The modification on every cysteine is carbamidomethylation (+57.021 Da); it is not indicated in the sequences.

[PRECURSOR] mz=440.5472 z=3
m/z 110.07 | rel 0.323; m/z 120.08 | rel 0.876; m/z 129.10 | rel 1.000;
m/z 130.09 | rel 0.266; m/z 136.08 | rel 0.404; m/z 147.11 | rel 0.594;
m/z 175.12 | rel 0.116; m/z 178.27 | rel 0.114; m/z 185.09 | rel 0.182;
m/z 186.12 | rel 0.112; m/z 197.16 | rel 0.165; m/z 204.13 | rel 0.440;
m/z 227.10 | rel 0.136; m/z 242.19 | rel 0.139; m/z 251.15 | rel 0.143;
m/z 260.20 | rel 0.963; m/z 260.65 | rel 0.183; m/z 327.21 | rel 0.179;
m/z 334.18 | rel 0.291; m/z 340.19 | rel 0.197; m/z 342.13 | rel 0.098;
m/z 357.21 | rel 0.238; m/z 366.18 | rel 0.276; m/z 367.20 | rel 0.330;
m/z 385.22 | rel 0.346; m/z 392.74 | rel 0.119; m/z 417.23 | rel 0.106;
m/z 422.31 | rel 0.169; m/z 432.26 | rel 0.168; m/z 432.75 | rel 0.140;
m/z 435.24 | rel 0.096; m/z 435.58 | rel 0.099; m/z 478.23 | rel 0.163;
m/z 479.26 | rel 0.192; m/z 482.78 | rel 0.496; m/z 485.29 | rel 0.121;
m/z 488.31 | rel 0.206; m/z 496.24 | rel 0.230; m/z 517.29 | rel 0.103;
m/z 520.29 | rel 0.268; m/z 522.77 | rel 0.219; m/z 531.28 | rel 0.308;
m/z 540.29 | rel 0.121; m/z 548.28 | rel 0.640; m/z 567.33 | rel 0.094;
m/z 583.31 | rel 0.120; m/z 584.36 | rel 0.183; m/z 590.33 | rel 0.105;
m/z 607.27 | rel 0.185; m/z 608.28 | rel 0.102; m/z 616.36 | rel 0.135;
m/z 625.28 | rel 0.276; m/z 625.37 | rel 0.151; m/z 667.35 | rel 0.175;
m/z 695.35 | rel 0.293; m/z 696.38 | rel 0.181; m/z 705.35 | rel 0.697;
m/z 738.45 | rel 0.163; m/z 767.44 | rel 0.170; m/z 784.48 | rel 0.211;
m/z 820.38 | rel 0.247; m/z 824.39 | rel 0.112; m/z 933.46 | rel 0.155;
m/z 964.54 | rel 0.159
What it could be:
  LRDYFEEYGK, probability 0.99
Theoretical neutral mass: 1318.6194 Da
Precursor error: +0.3 ppm
Explained intensity: 42%
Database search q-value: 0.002
Source protein: Heterogeneous nuclear ribonucleoproteins A2/B1 (HNRNPA2B1, P22626)
Protein positions: 128-137
Species: Homo sapiens
Neutral mass: 1318.620 Da
Specificity: one end was not made by the enzyme
Matched peaks: imm. F (120.08) | y1-H2O (129.10) | y1-NH3 (130.09) | imm. Y (136.08) | y1 (147.11) | y2-H2O (186.12) | y2 (204.13) | y3 (367.20) | b3 (385.22) | y4-H2O (478.23) | y4 (496.24) | a4 (520.29) | b4 (548.28) | y5-H2O (607.27) | y5 (625.28) | a5 (667.35) | b5 (695.35) | b6 (824.39)

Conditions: The sample originates from Homo sapiens. Sample conditions: strain: IM-9; material: cells; genotype: overexpression of HA-PTTG1; treatment: anti-HA immunoprecipitation (bait HA-PTTG1); extract: anti-HA agarose immunoprecipitate, SDS-PAGE gel bands. Digestion of the proteins employed trypsin. MS instrument: LTQ Orbitrap | fragmentation: HCD.